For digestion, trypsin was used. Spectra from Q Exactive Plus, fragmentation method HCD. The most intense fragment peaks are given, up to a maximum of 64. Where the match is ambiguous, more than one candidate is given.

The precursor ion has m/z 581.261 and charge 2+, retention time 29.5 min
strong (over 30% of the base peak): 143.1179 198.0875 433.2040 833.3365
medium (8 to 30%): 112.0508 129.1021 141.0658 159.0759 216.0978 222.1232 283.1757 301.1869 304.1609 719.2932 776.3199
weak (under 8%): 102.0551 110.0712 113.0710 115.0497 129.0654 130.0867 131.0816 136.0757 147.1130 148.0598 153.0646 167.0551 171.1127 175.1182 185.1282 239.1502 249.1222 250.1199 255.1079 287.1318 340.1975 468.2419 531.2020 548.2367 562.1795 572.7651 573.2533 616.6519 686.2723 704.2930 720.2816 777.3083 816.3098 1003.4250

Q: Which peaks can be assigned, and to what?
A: 148.0598 -> y1 | 304.1609 -> y2 | 433.2040 -> y3 | 548.2367 -> y4 | 719.2932 -> y6 | 776.3199 -> y7 | 833.3365 -> y8 | 159.0759 -> b2 | 216.0978 -> b3 | 287.1318 -> y2-NH3 | 531.2020 -> y4-NH3 | 816.3098 -> y8-NH3 | 141.0658 -> b2-H2O | 198.0875 -> b3-H2O | 131.0816 -> a2 | 115.0497 -> int GG | 143.1179 -> int GI-CO | 171.1127 -> int GI | 102.0551 -> immonium E

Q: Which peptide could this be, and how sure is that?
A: {"GTGIGGGNDERE": 0.99}